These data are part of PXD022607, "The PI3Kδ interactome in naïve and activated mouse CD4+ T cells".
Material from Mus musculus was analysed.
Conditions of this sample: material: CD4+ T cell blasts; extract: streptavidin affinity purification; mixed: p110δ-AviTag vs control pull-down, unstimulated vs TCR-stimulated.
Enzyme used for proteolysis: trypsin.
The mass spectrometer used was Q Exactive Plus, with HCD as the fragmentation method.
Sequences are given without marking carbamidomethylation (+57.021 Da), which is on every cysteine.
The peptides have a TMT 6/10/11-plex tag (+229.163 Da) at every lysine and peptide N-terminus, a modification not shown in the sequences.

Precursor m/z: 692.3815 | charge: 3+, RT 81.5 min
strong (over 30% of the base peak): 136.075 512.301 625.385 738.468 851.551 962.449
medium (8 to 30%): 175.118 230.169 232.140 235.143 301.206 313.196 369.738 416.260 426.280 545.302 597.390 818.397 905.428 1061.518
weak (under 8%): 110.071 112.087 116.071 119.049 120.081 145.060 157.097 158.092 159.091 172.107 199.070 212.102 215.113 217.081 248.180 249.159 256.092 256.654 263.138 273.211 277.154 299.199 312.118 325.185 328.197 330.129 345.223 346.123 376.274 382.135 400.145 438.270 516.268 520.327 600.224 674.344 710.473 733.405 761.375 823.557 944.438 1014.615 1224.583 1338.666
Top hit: APNILLYVGSGSEEALGR 0.99
Mods: only the fixed ones
Molecular formula: C89[13C]4H152N23[15N]O29
Theoretical neutral mass: 2074.1262 Da
Mass error: -1.7 ppm
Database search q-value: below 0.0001
From protein: Biotin--protein ligase (Hlcs, Q920N2)
Location: 160-177
Organism: Mus musculus
Measured neutral mass: 2074.123 Da
Fragment annotation:
imm R-NH3	112.09
imm Y	136.08
int. GS	145.06
int. VG	157.10
y1-NH3	158.09
y1	175.12
int. SE-H2O	199.07
int. PN	212.10
y2-NH3	215.11
int. SE	217.08
cleaved tag	230.17
y2	232.14
int. YV-CO	235.14
int. LY-CO	249.16
int. YV	263.14
a1	273.21
int. LY	277.15
b1	301.21
int. EEA-H2O	312.12
int. PNI	325.19
y3-NH3	328.20
int. EEA	330.13
y3	345.22
int. SEE	346.12
y4	416.26
int. PNIL	438.27
b3	512.30
y5	545.30
a4	597.39
b4	625.39
y6	674.34
a5	710.47
b5	738.47
y7	761.38
y8	818.40
a6	823.56
b6	851.55
y9	905.43
y10-H2O	944.44
y10	962.45
b7	1014.62
y11	1061.52
y12	1224.58